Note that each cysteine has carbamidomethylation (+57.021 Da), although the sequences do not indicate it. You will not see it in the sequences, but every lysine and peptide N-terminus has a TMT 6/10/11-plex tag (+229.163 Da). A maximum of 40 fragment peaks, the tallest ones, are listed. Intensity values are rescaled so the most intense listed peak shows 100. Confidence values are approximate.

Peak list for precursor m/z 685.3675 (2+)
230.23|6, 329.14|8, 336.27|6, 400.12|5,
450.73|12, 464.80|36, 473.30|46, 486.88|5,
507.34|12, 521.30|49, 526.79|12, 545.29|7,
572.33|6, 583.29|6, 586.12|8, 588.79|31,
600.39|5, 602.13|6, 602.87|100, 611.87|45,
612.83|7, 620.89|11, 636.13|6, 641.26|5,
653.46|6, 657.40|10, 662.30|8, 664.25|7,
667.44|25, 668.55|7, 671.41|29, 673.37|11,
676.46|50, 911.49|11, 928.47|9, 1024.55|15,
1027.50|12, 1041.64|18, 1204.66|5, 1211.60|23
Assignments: {"329.14": "y2+ +YF", "1027.50": "y8+", "671.41": "b4+", "336.27": "b4++", "928.47": "b6+ +QE", "464.80": "b6++", "1041.64": "b7+ +L", "521.30": "b7++", "1204.66": "b8+ +Y", "602.87": "b8++", "653.46": "b4-H2O+", "911.49": "b6-NH3+", "1024.55": "b7-NH3+", "676.46": "precursor-H2O++"}
Hits:
1) IGRDQELYF: confident
Modifications: only the fixed ones
Chemical formula: C60[13C]4H97N14[15N]O18
Mass error: -2.6 ppm
Matched intensity: 52%
Backbone bonds with an ion: 5 of 8
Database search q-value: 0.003
Neutral mass: 1368.720 Da

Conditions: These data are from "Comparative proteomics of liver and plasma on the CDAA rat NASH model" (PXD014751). The specimen is from Rattus norvegicus. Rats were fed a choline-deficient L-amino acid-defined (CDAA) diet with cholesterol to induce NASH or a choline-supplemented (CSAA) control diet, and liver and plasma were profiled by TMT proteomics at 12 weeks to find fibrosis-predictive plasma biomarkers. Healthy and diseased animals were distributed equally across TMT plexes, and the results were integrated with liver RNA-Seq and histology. Sample details: strain: Han Wistar (RjHan:WI); time: 12 weeks on diet; diet: CDAA and CSAA animals mixed in one TMT plex. Proteins were digested with trypsin. Recorded with CID fragmentation (instrument: Orbitrap Fusion Lumos). Low-resolution MS/MS; allow 0.5 m/z on fragment masses.